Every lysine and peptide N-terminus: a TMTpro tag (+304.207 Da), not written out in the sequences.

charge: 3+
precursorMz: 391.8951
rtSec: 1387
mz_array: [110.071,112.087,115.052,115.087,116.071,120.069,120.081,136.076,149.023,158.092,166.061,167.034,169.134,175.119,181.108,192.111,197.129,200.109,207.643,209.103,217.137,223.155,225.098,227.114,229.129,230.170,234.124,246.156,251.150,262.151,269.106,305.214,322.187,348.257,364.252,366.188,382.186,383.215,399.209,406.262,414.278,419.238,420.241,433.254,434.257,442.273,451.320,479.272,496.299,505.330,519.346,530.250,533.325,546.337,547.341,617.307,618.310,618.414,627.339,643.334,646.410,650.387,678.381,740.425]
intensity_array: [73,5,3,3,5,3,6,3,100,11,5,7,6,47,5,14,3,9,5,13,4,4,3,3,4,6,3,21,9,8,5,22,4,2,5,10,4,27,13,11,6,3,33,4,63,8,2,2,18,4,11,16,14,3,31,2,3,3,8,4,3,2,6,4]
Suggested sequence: ELMLHAR
Certainty: 99%
Formula: C45[13C]7H89N13[15N]2O13S | Error: -2.2 ppm | Bond coverage: 6 of 6 | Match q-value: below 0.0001 | Protein's organism: Homo sapiens | Neutral mass: 1172.663 Da
Ions assigned:
| m/z | ion |
|---|---|
| 110.07 | Imm-H |
| 112.09 | Imm-R-NH3 |
| 158.09 | y1-NH3 |
| 175.12 | y1 |
| 181.11 | internal-HA-CO |
| 192.11 | y3^2 |
| 209.10 | internal-HA |
| 223.16 | internal-LH-CO |
| 229.13 | y2-NH3 |
| 246.16 | y2 |
| 251.15 | internal-LH |
| 305.21 | cleaved tag |
| 322.19 | internal-LHA |
| 366.19 | y3-NH3 |
| 383.22 | y3 |
| 406.26 | a1 |
| 434.26 | b1 |
| 479.27 | y4-NH3 |
| 496.30 | y4 |
| 519.35 | a2 |
| 547.34 | b2 |
| 627.34 | y5 |
| 650.39 | a3 |
| 678.38 | b3 |
| 740.43 | y6 |

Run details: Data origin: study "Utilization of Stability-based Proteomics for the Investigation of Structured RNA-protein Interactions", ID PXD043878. The sample analysed here came from Homo sapiens. The sample: strain: LNCaP; material: nuclear lysate. Digestion was done with trypsin. Mass spectrometer Orbitrap Exploris 480, fragmentation HCD.